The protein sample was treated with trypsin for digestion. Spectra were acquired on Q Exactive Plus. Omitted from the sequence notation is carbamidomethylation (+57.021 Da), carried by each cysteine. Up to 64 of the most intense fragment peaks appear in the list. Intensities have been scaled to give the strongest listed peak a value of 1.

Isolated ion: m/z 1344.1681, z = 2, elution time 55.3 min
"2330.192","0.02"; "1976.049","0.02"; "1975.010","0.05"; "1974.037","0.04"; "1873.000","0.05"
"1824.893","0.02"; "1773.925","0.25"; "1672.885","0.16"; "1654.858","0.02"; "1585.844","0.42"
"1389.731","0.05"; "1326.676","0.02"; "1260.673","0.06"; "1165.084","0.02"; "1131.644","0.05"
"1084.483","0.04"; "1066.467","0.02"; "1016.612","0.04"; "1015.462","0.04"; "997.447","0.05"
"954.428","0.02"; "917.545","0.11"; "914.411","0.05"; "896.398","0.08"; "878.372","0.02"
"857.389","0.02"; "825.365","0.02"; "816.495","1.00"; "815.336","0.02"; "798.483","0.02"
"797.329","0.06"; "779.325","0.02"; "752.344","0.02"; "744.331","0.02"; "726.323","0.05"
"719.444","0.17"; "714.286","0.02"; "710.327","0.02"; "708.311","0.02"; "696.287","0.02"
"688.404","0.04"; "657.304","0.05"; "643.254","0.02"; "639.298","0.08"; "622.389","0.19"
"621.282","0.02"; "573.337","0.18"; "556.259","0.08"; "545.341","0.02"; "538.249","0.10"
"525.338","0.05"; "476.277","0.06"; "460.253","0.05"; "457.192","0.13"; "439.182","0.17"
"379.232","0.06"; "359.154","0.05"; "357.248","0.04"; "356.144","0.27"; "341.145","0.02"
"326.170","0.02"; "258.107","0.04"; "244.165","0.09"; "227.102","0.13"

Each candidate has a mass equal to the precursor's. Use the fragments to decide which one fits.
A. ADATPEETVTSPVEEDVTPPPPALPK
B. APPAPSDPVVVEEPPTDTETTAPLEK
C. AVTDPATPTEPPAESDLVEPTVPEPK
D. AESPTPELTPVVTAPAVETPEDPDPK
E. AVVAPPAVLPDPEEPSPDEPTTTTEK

ADATPEETVTSPVEEDVTPPPPALPK, candidate A. Per candidate, the matched b and y ions number 23 for A, 0 for B, 1 for C, 2 for D and 0 for E.

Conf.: 0.99
Marked peaks:
  244.165 y2 +PK
  357.248 y3 +L
  525.338 y5 +PA
  622.389 y6 +P
  719.444 y7 +P
  816.495 y8 +P
  917.545 y9 +T
  1016.612 y10 +V
  1131.644 y11 +D
  1260.673 y12 +E
  1389.731 y13 +E
  1585.844 y15 +PV
  1672.885 y16 +S
  1773.925 y17 +T
  1873.000 y18 +V
  1974.037 y19 +T
  1165.084 y22^2 +PEE
  258.107 b3 +ADA
  359.154 b4 +T
  714.286 b7 +PEE
  815.336 b8 +T
  914.411 b9 +V
  1015.462 b10 +T
  1654.858 y16-H2O
  341.145 b4-H2O
  696.287 b7-H2O
  797.329 b8-H2O
  896.398 b9-H2O
  997.447 b10-H2O
  1084.483 b11-H2O
  227.102 PE internal
  326.170 PVE internal
  356.144 PEE internal
  379.232 PPAL internal
  457.192 TPEE internal
  460.253 PPPPA internal
  556.259 PEETV internal
  573.337 PPPPAL internal
  657.304 PEETVT internal